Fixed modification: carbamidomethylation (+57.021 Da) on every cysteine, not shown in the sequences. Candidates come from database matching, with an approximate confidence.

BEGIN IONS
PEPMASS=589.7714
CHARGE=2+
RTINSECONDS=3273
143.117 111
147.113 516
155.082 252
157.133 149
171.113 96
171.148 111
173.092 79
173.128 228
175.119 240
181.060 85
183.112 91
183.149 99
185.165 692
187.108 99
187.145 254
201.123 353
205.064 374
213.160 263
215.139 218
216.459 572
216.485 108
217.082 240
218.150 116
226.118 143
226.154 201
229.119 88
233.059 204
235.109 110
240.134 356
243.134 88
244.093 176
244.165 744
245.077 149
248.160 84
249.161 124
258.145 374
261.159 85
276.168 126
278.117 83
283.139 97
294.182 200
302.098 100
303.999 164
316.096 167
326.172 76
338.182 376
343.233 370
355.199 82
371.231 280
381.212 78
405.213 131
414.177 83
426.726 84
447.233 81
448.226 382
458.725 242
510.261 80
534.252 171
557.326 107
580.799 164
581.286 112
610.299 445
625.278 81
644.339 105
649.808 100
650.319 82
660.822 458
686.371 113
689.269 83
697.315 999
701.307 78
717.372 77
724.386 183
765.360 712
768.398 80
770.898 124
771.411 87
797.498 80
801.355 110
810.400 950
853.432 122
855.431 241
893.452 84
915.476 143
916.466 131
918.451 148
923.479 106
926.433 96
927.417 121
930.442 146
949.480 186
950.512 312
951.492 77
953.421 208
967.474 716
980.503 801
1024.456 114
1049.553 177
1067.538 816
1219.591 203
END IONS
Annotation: 147.113 (y1 +K) | 448.226 (y4 +P[+15.9949]GM) | 765.360 (y7 +P[+15.9949]GF) | 953.421 (y9 +GM) | 1024.456 (y10 +A) | 155.082 (b2 +GP) | 226.118 (b3 +A) | 283.139 (b4 +G) | 414.177 (b5 +M)
Candidate sequences: {"GPAGMP[+15.9949]GFP[+15.9949]GMK": "30%", "GPAGMP[+15.9949]GFPGM[+15.9949]K": "5%"}
Positional isomers that this scan does not fully resolve.
Neutral mass: 1177.528 Da

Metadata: Origin (species): Bos taurus. Holstein bull calves were fed a high or moderate plane of nutrition for the first 12 weeks of life. Testes parenchyma proteomes were compared to see how early life nutrition affects testicular development. Sample details: material: testes parenchyma. The protease used was trypsin. Peptides were fragmented with HCD and the spectra were recorded on Q Exactive.